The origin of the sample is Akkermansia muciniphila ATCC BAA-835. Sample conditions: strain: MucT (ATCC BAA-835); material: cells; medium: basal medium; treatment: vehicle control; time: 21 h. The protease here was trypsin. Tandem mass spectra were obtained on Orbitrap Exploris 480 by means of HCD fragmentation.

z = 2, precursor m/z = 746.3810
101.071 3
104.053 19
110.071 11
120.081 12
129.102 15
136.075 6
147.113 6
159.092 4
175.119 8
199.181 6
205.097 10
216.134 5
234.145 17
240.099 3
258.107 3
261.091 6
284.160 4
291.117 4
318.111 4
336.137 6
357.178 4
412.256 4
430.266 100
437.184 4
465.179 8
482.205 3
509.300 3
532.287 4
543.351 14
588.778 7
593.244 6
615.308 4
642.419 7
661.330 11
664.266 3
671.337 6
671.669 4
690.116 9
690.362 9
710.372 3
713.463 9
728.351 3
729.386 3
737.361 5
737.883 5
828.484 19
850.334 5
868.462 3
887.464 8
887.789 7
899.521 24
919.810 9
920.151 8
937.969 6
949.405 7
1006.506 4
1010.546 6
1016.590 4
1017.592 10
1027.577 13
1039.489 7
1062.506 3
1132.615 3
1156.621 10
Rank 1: FGMEQADAVIPVSK
Estimated probability: 0.99
Other contenders: none in contention
Modified residues: none; Explained intensity: 66%; Bonds covered: 11 of 13; From protein: starch synthase (Amuc_1869, B2UN72); Neutral mass: 1490.747 Da; Residues the ladder does not order: F1-G2, P11-V12
Ion assignments: 147.113 y1, 234.145 y2, 430.266 y4, 543.351 y5, 642.419 y6, 713.463 y7, 828.484 y8, 899.521 y9, 1027.577 y10, 1156.621 y11, 205.097 b2, 336.137 b3, 465.179 b4, 593.244 b5, 664.266 b6, 850.334 b8, 949.405 b9, 1062.506 b10, 129.102 y1-H2O, 216.134 y2-H2O, 412.256 y4-H2O, 1010.546 y10-NH3, 437.184 a4, 240.099 int(EQ-H2O), 258.107 int(EQ), 261.091 int(ME), 284.160 int(PVS), 318.111 int(GME), 357.178 int(ADAV), 101.071 imm Q, 104.053 imm M, 120.081 imm F